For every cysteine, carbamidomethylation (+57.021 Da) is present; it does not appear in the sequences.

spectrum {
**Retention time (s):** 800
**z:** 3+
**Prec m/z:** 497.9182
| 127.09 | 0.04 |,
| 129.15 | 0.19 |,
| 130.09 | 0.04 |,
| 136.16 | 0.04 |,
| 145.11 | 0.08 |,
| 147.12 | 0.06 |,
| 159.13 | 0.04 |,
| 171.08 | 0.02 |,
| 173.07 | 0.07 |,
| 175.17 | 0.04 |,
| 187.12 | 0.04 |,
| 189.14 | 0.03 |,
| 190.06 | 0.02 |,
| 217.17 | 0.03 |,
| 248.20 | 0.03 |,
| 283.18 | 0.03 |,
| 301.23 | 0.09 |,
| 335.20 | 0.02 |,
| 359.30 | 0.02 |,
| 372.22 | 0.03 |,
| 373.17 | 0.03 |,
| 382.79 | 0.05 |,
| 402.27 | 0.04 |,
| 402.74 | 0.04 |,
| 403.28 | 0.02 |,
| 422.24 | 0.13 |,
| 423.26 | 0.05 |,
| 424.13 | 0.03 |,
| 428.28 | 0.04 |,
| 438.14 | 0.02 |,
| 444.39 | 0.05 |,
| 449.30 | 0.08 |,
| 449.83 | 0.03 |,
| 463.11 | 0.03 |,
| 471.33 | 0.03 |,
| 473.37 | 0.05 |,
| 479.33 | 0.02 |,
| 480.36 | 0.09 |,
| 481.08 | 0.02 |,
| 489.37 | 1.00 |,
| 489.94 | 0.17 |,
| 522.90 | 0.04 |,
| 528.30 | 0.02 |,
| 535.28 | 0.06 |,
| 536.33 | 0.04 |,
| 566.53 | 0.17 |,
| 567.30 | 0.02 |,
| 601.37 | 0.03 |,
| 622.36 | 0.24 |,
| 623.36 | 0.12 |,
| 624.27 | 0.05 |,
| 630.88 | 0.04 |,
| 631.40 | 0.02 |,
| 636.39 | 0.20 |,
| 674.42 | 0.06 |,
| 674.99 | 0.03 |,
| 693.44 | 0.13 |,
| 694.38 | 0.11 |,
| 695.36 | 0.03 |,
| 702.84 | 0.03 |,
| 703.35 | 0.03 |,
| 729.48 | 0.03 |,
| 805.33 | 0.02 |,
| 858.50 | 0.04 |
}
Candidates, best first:
#1 SGSESSVEQKNLAR - almost certain
Modifications: none
Monoisotopic mass: 1490.7325 Da
Share of listed intensity explained: 16%
Bonds covered: 10 of 13
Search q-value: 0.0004
Taxon: Mus musculus
Observed mass: 1490.733 Da
Residues the ladder does not order: S1-G2, S3-E4, L12-A13
Labelled peaks:
- y1, 175.17
- y3, 359.30
- y4, 473.37
- y5, 601.37
- y5++, 301.23
- y6, 729.48
- y7, 858.50
- y9++, 522.90
- y10++, 566.53
- y12++, 674.42
- b2, 145.11
- b6, 535.28
- b2-H2O, 127.09

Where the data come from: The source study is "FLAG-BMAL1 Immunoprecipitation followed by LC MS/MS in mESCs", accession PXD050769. Origin (species): Mus musculus. The sample: strain: embryonic stem cells; material: nuclear extract; genotype: FLAG-BMAL1 expressing; treatment: anti-FLAG immunoprecipitation; extract: anti-FLAG pull-down, on-bead tryptic digest. Digestion protease: trypsin. Fragmentation by HCD; spectra measured on LTQ Orbitrap. Fragment tolerance: 0.5 m/z.